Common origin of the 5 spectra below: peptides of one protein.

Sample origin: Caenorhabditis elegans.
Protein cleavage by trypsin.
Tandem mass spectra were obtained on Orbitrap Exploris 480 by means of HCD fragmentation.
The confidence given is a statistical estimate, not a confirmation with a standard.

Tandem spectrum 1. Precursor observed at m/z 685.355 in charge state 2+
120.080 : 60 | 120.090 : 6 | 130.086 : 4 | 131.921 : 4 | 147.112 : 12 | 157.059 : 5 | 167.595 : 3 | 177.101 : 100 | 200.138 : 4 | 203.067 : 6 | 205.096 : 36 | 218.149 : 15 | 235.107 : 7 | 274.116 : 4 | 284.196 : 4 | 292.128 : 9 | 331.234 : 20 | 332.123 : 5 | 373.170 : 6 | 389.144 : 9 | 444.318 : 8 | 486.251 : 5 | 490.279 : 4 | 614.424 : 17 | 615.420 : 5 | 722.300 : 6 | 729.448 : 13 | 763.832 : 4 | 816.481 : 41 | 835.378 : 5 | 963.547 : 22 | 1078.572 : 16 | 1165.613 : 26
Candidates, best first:
#1 GFSDFSDGLILAK [almost certain, 99%]
Peak identities: 177.101 is a2, 120.080 is immonium F, 816.481 is y8, 205.096 is b2, 1165.613 is y11, 963.547 is y9, 331.234 is y3, 614.424 is y6, 1078.572 is y10, 218.149 is y2, 729.448 is y7, 147.112 is y1, 292.128 is b3, 389.144 is b4-H2O, 444.318 is y4, 235.107 is int(FS), 203.067 is int(SD), 373.170 is int(SDGL), 284.196 is int(GLI), 200.138 is y2-H2O, 130.086 is y1-NH3, 274.116 is b3-H2O

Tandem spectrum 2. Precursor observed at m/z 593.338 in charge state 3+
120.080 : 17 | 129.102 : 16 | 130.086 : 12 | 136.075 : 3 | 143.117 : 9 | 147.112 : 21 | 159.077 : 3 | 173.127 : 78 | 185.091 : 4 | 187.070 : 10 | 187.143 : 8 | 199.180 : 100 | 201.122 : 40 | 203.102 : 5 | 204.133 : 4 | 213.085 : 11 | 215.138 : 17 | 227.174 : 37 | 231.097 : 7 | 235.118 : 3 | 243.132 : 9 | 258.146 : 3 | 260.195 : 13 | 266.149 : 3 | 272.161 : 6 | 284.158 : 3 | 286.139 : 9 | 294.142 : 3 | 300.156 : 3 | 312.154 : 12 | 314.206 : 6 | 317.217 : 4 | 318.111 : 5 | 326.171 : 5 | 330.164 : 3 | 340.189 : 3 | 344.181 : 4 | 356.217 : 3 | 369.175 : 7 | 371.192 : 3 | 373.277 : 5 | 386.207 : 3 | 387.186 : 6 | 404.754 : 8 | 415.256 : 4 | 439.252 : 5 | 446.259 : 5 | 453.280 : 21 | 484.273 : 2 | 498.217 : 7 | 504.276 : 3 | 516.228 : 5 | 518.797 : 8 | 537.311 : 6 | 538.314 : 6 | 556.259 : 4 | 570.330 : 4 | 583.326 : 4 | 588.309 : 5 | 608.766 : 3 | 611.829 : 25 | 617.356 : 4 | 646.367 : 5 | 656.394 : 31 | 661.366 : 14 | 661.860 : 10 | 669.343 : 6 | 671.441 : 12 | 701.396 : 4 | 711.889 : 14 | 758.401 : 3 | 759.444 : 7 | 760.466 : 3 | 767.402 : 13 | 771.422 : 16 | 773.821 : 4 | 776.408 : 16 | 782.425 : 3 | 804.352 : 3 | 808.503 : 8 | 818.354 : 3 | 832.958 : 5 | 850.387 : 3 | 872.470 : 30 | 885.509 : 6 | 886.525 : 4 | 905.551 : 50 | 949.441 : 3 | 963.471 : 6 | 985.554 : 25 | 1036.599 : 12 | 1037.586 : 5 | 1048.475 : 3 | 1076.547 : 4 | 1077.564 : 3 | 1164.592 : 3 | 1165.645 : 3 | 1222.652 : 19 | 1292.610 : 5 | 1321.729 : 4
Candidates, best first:
#1 LLETVGEMPHGQILLK [highly likely, 90%]
Peak identities: 199.180 is a2, 173.127 is int(TV-CO), 905.551 is y8, 201.122 is int(TV), 227.174 is b2, 611.829 is y11^2, 453.280 is y8^2, 147.112 is y1, 1222.652 is y11, 215.138 is int(LE-CO), 129.102 is y1-H2O, 776.408 is y14^2, 711.889 is y13^2, 661.366 is y12^2, 767.402 is y14-H2O^2, 260.195 is y2, 312.154 is int(ETV-H2O), 130.086 is y1-NH3, 671.441 is y6, 1036.599 is y9, 213.085 is int(ET-H2O), 187.070 is int(GE), 243.132 is int(LE), 286.139 is int(VGE), 808.503 is y7, 518.797 is y9^2, 187.143 is y3^2, 404.754 is y7^2, 231.097 is int(ET), 387.186 is int(ETVG), 538.314 is b5-H2O, 326.171 is int(LET-H2O), 373.277 is y3, 318.111 is int(GEM), 439.252 is b4-H2O, 832.958 is y15^2, 203.102 is int(ET-CO), 1292.610 is b12, 646.367 is int(PHGQIL), 583.326 is y10^2, 1321.729 is y12, 344.181 is int(LET), 1165.645 is y10, 330.164 is int(ETV), 356.217 is b3, 159.077 is int(GE-CO), 235.118 is int(PH)

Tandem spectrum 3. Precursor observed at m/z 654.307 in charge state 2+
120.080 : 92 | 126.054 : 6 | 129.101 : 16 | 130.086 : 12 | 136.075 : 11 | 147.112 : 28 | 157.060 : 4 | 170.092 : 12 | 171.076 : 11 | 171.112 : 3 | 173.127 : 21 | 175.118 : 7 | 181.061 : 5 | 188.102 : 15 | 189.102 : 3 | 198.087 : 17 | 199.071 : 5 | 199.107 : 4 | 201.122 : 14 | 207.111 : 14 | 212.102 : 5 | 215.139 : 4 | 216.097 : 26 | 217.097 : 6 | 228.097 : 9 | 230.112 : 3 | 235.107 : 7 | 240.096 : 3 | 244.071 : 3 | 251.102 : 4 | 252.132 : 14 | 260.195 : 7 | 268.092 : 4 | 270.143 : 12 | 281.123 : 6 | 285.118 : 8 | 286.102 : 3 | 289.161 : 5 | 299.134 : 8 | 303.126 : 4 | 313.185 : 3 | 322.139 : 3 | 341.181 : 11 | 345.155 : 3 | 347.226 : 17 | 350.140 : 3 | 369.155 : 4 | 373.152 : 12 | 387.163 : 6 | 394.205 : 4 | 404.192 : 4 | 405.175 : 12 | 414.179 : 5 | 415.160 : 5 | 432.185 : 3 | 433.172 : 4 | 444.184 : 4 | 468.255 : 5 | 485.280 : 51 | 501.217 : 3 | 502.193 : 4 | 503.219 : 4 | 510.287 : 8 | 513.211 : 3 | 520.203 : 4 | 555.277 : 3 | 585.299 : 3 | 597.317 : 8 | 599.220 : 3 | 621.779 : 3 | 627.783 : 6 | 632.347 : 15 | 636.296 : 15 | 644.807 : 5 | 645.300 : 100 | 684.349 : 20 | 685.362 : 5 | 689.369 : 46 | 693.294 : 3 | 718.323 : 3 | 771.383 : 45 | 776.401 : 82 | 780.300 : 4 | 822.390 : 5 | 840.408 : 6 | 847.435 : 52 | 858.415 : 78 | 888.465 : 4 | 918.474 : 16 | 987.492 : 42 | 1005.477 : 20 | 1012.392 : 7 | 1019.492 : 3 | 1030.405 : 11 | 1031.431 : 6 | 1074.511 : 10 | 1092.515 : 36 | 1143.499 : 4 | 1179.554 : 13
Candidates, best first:
#1 QSSFSSSSYSIK [almost certain, 99%]
Peak identities: 645.300 is prec-H2O^2, 120.080 is immonium F, 858.415 is y8, 771.383 is y7, 1092.515 is y10, 147.112 is y1, 216.097 is b2, 173.127 is int(SI-CO), 684.349 is y6, 1005.477 is y9, 347.226 is y3, 198.087 is b2-H2O, 129.101 is y1-H2O, 188.102 is a2, 207.111 is int(SF-CO), 201.122 is int(SI), 1179.554 is y11, 130.086 is y1-NH3, 136.075 is immonium Y, 1030.405 is b10-H2O, 1074.511 is y10-H2O, 510.287 is y4, 597.317 is y5, 285.118 is b3-H2O, 260.195 is y2, 235.107 is int(SF), 217.097 is int(SF-H2O), 840.408 is y8-H2O, 199.071 is b2-NH3, 303.126 is b3, 1143.499 is b11-H2O, 433.172 is b4-NH3, 780.300 is b8-H2O, 520.203 is b5-NH3, 251.102 is int(SY), 322.139 is int(SSF), 432.185 is b4-H2O, 286.102 is b3-NH3

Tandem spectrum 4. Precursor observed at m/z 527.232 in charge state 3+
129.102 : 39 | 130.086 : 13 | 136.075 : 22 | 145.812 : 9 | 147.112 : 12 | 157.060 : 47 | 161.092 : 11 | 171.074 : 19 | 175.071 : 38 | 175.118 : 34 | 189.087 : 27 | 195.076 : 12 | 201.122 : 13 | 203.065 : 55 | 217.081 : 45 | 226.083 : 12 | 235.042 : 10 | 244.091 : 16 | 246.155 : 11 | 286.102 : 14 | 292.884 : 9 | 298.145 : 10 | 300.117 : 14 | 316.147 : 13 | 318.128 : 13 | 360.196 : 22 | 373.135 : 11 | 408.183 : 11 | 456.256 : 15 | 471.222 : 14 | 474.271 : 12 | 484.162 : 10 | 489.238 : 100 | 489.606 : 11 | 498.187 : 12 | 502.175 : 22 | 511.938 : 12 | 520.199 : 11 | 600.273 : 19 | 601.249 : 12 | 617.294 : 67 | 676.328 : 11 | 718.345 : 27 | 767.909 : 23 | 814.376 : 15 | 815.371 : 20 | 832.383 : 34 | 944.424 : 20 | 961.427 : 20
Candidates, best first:
#1 SDTSEVENTQENAR [almost certain, 99%]
Peak identities: 489.238 is y4, 617.294 is y5, 203.065 is b2, 217.081 is int(DT), 175.071 is a2, 175.118 is y1, 832.383 is y7, 189.087 is int(TS), 718.345 is y6, 502.175 is b5-H2O, 360.196 is y3, 961.427 is y8, 171.074 is int(TS-H2O), 600.273 is y5-NH3, 244.091 is int(EN), 814.376 is y7-H2O, 471.222 is y4-H2O, 286.102 is b3-H2O, 300.117 is int(TSE-H2O), 316.147 is int(SEV), 318.128 is int(TSE), 601.249 is b6-H2O, 408.183 is y7-NH3^2, 161.092 is int(TS-CO), 373.135 is b4-H2O, 246.155 is y2

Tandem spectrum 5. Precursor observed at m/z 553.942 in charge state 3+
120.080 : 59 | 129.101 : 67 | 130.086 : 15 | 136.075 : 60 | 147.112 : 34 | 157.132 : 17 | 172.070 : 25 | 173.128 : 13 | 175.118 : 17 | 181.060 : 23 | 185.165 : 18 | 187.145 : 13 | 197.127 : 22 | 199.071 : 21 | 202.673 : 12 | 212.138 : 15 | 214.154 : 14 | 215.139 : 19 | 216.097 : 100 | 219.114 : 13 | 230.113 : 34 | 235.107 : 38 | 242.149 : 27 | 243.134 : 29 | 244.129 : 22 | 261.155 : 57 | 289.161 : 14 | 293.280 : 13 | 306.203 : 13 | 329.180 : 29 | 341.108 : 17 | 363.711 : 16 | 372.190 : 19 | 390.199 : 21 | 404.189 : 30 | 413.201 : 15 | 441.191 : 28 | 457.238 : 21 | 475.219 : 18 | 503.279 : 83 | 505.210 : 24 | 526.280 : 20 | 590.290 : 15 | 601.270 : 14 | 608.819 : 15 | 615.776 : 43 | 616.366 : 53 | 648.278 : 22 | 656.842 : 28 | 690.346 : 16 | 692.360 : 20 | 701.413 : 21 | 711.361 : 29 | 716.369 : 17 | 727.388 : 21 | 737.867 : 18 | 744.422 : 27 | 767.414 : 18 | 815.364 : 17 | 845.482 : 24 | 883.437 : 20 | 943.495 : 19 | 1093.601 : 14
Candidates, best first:
#1 SQLQNDETQILENK [almost certain, 99%]
Peak identities: 216.097 is b2, 503.279 is y4, 129.101 is y1-H2O, 261.155 is y2, 616.366 is y5, 147.112 is y1, 329.180 is b3, 744.422 is y6, 244.129 is y2-NH3, 199.071 is b2-NH3, 457.238 is b4, 390.199 is y3, 727.388 is y6-NH3, 372.190 is y3-H2O, 363.711 is y6-H2O^2, 130.086 is y1-NH3

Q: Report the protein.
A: Calponin-homology (CH) domain-containing protein (aspm-1, O17666).

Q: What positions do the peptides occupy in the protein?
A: SDTSEVENTQENAR (122-135), GFSDFSDGLILAK (352-364), LLETVGEMPHGQILLK (365-380), SQLQNDETQILENK (946-959), QSSFSSSSYSIK (1149-1160).

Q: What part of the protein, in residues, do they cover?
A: 69 of its 1186 residues (6%).